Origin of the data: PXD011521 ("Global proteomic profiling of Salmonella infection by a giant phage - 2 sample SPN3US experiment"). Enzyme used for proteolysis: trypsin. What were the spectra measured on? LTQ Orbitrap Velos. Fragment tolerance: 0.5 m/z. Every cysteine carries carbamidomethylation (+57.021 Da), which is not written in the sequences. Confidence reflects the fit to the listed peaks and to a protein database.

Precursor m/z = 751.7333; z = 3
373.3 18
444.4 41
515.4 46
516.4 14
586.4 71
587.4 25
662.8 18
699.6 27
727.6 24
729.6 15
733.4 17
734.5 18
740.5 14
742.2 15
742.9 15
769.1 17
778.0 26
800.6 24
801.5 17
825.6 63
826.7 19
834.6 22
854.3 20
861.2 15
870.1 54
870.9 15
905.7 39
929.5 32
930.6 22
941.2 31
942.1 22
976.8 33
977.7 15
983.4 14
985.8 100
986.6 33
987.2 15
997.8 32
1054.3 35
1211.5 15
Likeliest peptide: (+42.01)-IQPSAEGEELDLETLAAALLK
Assignment confidence: moderate
Alternatives: none
Peak labels:
ion	m/z
y3+	373.3
y4+	444.4
y5+	515.4
y6+	586.4
y7+	699.6
y8+	800.6
y9+	929.5
y19++	985.8
b9+	983.4
b11+	1211.5
b12++	662.8
b13++	727.6
b14++	778.0
b15++	834.6
b16++	870.1
b17++	905.7
b18++	941.2
b19++	997.8
b20++	1054.3
b14-H2O++	769.1
b15-H2O++	825.6
b16-H2O++	861.2
y5+ iso1	516.4
y6+ iso1	587.4
y9+ iso1	930.6